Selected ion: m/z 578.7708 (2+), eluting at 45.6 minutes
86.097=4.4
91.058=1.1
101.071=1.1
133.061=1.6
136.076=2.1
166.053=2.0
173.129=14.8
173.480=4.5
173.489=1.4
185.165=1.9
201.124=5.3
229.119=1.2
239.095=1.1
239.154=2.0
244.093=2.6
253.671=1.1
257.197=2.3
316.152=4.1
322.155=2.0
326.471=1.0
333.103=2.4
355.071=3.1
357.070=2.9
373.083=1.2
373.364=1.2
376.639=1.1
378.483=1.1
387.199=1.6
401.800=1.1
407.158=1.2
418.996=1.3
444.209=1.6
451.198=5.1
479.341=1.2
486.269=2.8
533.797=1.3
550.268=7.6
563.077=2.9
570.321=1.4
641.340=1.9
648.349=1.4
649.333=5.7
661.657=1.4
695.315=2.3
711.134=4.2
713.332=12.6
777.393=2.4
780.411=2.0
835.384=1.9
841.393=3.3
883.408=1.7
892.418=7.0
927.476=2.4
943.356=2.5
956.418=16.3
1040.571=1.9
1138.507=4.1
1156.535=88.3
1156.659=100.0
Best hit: SLDQYVERM[Oxidation] - 99%
Modified residues: oxidation on M9
Chemical formula: C48H77N13O18S
Calculated mass: 1155.5230 Da
Precursor mass error: +3.5 ppm
Explained intensity: 54%
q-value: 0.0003
From protein: Endoplasmin (HSP90B1, P14625)
Residues the ladder does not order: S1-L2
Annotated peaks:
* 166.05 = y1
* 322.16 = y2
* 451.20 = y3
* 550.27 = y4
* 713.33 = y5
* 841.39 = y6
* 956.42 = y7
* 201.12 = b2
* 316.15 = b3
* 444.21 = b4
* 835.38 = b7
* 387.20 = y3-CH4SO
* 486.27 = y4-CH4SO
* 649.33 = y5-CH4SO
* 695.32 = y5-H2O
* 777.39 = y6-CH4SO
* 892.42 = y7-CH4SO
* 173.13 = a2
* 1156.54 = prec
* 407.16 = int DQY
* 86.10 = imm L/I
* 101.07 = imm Q
* 136.08 = imm Y

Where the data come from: Source organism: Homo sapiens. The sample: run type: fraction series; strain: SK-N-MC expressing HLA-A*02:01; material: cells; health: Ewing sarcoma; treatment: untreated; extract: HLA class I peptides (bb7.2 immunoprecipitation); fraction: 1. The peptides were analyzed without enzymatic digestion. Spectrometer: Orbitrap Fusion.